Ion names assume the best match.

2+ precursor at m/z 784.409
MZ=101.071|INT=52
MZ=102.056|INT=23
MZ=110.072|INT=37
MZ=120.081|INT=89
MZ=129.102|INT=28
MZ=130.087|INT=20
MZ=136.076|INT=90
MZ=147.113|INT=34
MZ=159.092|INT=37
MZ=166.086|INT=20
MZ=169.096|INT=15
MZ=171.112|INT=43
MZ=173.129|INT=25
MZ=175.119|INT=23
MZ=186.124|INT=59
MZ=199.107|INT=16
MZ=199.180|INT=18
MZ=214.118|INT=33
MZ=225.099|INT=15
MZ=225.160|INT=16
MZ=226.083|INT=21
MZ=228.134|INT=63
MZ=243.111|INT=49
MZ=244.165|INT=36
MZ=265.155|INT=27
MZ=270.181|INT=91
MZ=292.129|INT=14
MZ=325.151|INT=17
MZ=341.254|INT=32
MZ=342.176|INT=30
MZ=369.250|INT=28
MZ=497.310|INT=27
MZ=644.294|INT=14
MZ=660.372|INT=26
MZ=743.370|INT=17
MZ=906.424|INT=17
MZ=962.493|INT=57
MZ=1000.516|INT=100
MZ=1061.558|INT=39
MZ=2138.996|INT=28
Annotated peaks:
mz,ion
166.086,y1
265.155,y2
171.112,b2
270.181,b3
369.250,b4
497.310,b5
660.372,b6
962.493,b9
1061.558,b10
341.254,a4
342.176,internal VQN
101.071,immonium Q
120.081,immonium F
136.076,immonium Y
Ranking: {"IGVVQYSSQVQNVF": "high"}
Mods: none
Molecular formula: C71H110N18O22
Monoisotopic mass: 1566.8042 Da
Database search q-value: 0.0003
From protein: Matrilin-4 isoform X1 (matn4, A0AC58JRA4)
Protein's organism: Danio rerio
Measured neutral mass: 1566.803 Da
Peptide ends: one end was not made by the enzyme
Residues whose order the peaks leave open: I1-G2, S7-Q9, Q11-N12

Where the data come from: This sample is of Danio rerio origin. Conditions of this sample: material: larval heads. Proteins were proteolysed with trypsin. Instrument | Q Exactive. The peak lists were processed by MaxQuant, which moves fragments of known charge to their 1+ m/z.